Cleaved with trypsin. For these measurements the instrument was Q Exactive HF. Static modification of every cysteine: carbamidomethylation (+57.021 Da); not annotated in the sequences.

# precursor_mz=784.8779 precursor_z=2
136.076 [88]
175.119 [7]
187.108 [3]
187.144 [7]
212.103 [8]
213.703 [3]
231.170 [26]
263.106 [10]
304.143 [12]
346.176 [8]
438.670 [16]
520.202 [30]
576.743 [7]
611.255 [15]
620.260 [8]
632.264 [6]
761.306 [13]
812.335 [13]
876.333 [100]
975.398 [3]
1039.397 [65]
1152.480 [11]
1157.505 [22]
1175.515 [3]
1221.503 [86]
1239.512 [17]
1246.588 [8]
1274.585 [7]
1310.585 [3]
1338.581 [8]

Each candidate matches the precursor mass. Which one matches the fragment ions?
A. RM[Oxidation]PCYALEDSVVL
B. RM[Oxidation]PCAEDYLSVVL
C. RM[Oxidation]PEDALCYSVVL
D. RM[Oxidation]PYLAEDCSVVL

B, i.e. RM[Oxidation]PCAEDYLSVVL.

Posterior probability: 95%
Fragment ions: 231.17 y(2) | 304.14 b(2) | 632.26 b(5) | 761.31 b(6) | 876.33 b(7) | 438.67 b(7)^2 | 1039.40 b(8) | 520.20 b(8)^2 | 1152.48 b(9) | 576.74 b(9)^2 | 1239.51 b(10) | 620.26 b(10)^2 | 1338.58 b(11) | 812.34 b(7)-CH4SO | 975.40 b(8)-CH4SO | 1175.52 b(10)-CH4SO | 1221.50 b(10)-H2O | 611.26 b(10)-H2O^2 | 1274.59 b(11)-CH4SO | 1310.59 a(11) | 187.11 int(SV) | 136.08 imm Y